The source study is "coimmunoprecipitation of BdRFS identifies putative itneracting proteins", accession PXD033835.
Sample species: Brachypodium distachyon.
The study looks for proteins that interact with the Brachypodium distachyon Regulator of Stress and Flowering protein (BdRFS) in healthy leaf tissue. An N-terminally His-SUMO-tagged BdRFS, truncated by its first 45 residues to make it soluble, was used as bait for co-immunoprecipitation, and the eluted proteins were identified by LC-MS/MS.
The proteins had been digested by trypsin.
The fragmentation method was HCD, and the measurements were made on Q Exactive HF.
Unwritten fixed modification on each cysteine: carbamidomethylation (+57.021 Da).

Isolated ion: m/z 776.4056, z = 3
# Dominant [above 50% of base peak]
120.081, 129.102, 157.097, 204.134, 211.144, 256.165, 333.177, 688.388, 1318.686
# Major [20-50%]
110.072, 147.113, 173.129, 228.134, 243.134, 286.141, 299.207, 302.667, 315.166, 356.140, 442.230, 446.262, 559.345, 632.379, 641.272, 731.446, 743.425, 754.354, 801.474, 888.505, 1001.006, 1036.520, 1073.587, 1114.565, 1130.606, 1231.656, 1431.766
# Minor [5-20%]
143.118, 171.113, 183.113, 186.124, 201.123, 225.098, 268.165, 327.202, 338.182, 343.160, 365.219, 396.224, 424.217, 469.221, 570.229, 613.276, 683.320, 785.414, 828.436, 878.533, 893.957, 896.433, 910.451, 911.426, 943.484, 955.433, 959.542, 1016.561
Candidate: VGVADVMSHISTGGGASLELLEGK, 99%
Mods: none
Precursor error: +4.8 ppm
Share of listed intensity explained: 77%
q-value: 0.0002
Taxon: Brachypodium distachyon
Neutral mass: 2326.195 Da
Stretches of unproven order: S8-H9
Ions assigned: 147.113 (y1) | 204.134 (y2) | 333.177 (y3) | 446.262 (y4) | 559.345 (y5) | 688.388 (y6) | 801.474 (y7) | 888.505 (y8) | 959.542 (y9) | 1016.561 (y10) | 1073.587 (y11) | 1130.606 (y12) | 1231.656 (y13) | 1318.686 (y14) | 1431.766 (y15) | 828.436 (y17^2) | 893.957 (y18^2) | 943.484 (y19^2) | 1001.006 (y20^2) | 1036.520 (y21^2) | 1114.565 (y23^2) | 157.097 (b2) | 256.165 (b3) | 327.202 (b4) | 442.230 (b5) | 896.433 (b9) | 186.124 (y2-H2O) | 315.166 (y3-H2O) | 424.217 (b5-H2O) | 129.102 (a2) | 299.207 (a4) | 143.118 (internal-VA-CO) | 171.113 (internal-VA) | 173.129 (internal-IS-CO) | 183.113 (internal-IS-H2O) | 201.123 (internal-IS) | 225.098 (internal-SH) | 228.134 (internal-GVA) | 243.134 (internal-LE) | 286.141 (internal-VAD) | 338.182 (internal-SHI) | 343.160 (internal-GVAD) | 356.140 (internal-MSH) | 469.221 (internal-MSHI) | 110.072 (immonium H)